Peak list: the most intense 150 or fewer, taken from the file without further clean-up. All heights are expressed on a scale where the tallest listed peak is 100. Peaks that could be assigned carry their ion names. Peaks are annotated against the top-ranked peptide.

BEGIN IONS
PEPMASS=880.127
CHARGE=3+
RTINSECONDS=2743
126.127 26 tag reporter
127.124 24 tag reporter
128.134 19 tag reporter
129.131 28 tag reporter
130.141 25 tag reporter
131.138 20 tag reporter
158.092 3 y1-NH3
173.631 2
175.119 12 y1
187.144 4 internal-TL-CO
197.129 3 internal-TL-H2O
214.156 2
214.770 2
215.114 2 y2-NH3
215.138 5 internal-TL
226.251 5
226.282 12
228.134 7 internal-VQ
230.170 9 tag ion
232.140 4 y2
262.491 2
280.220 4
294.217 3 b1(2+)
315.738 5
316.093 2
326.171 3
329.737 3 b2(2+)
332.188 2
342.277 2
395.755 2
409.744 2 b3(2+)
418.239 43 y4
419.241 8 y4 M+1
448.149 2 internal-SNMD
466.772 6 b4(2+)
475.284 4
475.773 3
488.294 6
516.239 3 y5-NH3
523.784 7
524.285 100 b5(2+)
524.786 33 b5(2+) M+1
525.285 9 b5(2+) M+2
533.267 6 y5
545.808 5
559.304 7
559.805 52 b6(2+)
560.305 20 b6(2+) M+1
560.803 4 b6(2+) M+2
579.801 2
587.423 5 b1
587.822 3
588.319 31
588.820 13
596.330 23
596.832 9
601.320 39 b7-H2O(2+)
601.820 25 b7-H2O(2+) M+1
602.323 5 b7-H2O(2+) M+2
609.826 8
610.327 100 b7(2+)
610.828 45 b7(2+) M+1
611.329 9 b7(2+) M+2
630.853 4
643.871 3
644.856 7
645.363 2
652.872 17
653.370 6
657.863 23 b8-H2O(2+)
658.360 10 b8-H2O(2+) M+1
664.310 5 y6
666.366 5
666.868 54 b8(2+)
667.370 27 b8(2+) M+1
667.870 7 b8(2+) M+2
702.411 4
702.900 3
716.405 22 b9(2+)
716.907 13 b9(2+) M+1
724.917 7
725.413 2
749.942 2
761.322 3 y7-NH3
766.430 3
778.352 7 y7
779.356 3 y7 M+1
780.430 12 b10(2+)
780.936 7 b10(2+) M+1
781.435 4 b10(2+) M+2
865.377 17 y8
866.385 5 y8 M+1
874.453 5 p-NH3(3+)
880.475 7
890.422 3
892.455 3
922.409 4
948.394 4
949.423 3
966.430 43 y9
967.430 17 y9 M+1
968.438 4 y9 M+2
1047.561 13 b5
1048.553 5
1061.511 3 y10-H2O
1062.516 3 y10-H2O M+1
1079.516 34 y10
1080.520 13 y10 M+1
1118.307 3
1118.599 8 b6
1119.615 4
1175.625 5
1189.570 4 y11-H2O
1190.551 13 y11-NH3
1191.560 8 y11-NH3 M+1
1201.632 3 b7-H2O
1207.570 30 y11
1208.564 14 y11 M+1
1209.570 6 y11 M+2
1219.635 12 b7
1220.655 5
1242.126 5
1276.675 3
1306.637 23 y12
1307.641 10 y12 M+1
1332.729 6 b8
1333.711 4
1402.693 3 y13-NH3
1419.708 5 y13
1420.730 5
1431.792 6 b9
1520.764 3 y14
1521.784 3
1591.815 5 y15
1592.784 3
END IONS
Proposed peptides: {"[+229.1629]-K[+229.1629]AC[+57.0215]NDATLVQITSNMDSVGR": "firm, 99%"}
Modifications: a TMT 6/10/11-plex tag on the N-terminus, a TMT 6/10/11-plex tag on K1 and carbamidomethylation on C3 | Chemical formula: C103[13C]8H190N30[15N]2O37S2 | Theoretical neutral mass: 2637.3620 Da | Intensity explained: 80% | Cleavages seen: 18 of 19 | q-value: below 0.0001 | Species: Homo sapiens | Neutral mass: 2637.359 Da | Order not shown by the fragments: S17-V18

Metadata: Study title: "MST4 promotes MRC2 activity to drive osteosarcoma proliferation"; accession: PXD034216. The sample derives from Homo sapiens. Sample conditions: strain: SaOS-2; material: osteosarcoma cells; tmt mix: MST4 overexpression and empty vector control, three replicates each. Protein cleavage by trypsin. Fragment spectra were generated by HCD and measured on Orbitrap Fusion.